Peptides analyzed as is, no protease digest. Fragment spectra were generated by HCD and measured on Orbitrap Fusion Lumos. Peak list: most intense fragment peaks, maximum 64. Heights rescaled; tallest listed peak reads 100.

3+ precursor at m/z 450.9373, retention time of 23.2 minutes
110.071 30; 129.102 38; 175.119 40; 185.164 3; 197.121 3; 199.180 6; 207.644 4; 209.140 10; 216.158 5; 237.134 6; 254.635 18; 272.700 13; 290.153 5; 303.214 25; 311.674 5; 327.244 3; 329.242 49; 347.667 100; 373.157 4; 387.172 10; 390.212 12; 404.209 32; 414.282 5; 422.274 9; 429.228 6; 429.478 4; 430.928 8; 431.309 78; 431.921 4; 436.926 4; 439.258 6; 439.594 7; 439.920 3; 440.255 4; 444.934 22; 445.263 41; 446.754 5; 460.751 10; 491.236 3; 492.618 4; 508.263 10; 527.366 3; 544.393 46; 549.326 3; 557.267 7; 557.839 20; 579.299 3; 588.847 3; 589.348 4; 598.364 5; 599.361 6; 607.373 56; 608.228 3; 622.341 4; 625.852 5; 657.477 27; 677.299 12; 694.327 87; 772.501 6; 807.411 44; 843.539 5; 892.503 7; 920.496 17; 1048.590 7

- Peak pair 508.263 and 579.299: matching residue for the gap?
  The distance between the peaks is 71.036, which fits the residue mass of alanine (A), 71.037.

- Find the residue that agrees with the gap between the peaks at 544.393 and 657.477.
  Between the peaks lies a gap of 113.084, matching leucine or isoleucine (L/I), for which the residue mass is 113.084.

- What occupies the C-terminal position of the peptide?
  R, that is, arginine.

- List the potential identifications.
  HVRDADLLKKR (secure)

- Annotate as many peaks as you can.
  110.071	immonium H
175.119	y1
197.121	b3++
207.644	y3-NH3++
209.140	a2
216.158	y3++
237.134	b2
254.635	b4++
272.700	y4++
290.153	b5++
303.214	y2
329.242	y5++
347.667	b6++
404.209	b7++
414.282	y3-NH3
422.274	y7++
431.309	y3
444.934	prec-H2O+++
445.263	prec-NH3+++
460.751	b8++
491.236	b4-NH3
508.263	b4
527.366	y4-NH3
544.393	y4
549.326	y9-NH3++
557.839	y9++
579.299	b5
588.847	b10++
589.348	b10++ isotope
598.364	y10-H2O++
607.373	y10++
657.477	y5
677.299	b6-NH3
694.327	b6
772.501	y6
807.411	b7
843.539	y7
892.503	a8
920.496	b8
1048.590	b9

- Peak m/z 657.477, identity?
  At m/z 657.477: y5, corresponding to the last 5 residues (LLKKR), charge 1+.